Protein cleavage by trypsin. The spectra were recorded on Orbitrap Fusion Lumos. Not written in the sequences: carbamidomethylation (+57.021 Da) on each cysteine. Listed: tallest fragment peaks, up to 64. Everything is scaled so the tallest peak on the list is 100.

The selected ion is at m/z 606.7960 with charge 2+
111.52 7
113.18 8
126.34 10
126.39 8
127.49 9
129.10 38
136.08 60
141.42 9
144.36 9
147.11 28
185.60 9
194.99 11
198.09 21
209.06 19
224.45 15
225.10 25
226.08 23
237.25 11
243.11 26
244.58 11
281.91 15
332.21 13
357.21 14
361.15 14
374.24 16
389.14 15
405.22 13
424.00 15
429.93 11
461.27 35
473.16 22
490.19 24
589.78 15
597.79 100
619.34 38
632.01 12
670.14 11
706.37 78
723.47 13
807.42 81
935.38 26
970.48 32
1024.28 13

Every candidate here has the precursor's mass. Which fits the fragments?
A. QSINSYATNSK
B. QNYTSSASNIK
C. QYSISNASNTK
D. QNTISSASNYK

Candidate B.

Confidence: very high, 99%
Fragment ions:
597.79,parent-H2O 2+
807.42,y8
706.37,y7
136.08,Y immonium
619.34,y6
129.10,y1-H2O
461.27,y4
970.48,y9
147.11,y1
243.11,b2
935.38,b9-H2O
225.10,b2-H2O
490.19,b4-NH3
226.08,b2-NH3
374.24,y3
389.14,b3-NH3
357.21,y3-NH3